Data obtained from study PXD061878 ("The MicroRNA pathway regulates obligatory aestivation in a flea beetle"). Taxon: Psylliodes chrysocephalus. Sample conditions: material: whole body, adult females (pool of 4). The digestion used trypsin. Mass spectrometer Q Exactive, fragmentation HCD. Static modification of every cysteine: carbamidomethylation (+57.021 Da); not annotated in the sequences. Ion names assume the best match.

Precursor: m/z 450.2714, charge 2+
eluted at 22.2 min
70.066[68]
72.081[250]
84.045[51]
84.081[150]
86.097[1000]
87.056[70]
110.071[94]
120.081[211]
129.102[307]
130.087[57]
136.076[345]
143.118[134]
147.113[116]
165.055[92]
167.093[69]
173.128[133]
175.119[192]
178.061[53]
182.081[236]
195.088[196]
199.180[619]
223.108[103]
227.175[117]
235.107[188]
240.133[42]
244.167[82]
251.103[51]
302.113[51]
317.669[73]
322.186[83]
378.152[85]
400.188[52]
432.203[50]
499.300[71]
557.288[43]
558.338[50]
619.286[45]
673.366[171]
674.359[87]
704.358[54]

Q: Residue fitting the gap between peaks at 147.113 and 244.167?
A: The difference is 97.054, which corresponds to proline (P), residue mass 97.053.

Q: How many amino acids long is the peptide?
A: Number of residues: 7.

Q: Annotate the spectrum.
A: 70.066 is P immonium | 84.081 is K-NH3 immonium | 86.097 is L/I immonium | 129.102 is y1-H2O | 130.087 is y1-NH3 | 147.113 is y1 | 199.180 is a2 | 227.175 is b2 | 244.167 is y2 | 558.338 is y4 | 673.366 is y5

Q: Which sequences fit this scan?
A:
  IIDWKPK, probability 95%

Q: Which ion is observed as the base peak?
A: m/z 86.097 is L/I immonium: the immonium ion of leucine or isoleucine.

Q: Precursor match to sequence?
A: The calculated m/z equals 450.2711; accordingly, the error equals +0.7 ppm.